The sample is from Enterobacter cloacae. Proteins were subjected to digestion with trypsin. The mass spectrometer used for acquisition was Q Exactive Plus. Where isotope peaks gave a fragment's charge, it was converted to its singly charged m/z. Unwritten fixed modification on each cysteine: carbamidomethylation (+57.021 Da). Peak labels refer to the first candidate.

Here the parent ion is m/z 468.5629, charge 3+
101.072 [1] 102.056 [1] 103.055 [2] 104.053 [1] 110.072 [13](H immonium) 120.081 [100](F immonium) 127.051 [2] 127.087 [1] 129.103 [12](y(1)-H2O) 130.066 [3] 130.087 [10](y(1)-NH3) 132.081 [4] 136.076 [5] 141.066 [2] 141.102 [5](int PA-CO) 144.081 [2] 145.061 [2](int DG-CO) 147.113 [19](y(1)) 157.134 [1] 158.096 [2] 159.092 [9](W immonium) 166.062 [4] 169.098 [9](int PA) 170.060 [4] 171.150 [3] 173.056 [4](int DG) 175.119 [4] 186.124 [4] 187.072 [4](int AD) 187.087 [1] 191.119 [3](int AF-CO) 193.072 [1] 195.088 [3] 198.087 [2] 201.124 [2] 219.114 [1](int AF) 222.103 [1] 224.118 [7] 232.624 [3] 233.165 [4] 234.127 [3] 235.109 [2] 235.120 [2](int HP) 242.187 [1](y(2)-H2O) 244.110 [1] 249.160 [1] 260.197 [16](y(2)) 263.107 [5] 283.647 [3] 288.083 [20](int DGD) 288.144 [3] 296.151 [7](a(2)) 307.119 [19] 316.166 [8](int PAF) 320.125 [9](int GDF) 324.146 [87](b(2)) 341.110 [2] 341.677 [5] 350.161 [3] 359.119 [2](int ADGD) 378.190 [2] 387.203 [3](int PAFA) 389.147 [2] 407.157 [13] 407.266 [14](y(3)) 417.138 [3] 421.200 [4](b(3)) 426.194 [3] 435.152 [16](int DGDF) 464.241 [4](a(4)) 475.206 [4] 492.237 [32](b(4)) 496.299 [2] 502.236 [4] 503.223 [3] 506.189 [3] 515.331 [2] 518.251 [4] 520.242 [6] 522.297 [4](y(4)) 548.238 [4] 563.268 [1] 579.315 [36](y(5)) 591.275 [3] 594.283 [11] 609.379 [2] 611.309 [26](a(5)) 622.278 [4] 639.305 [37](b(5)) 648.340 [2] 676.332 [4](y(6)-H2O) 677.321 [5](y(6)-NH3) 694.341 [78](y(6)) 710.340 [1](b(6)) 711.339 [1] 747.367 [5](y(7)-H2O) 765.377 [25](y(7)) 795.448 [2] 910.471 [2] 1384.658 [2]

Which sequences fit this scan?
WHPAFADGDFIK 0.99

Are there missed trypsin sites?
No missed cleavages.

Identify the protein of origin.
Arginine deiminase (arcA_2, A0A144J8V4), residues 190 to 201 (shared; other genes: 1).

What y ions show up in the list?
y1, y2, y3, y4, y5, y6 and y7.

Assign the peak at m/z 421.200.
The peak at m/z 421.200 is b(3): the first 3 residues (WHP), charge 1+.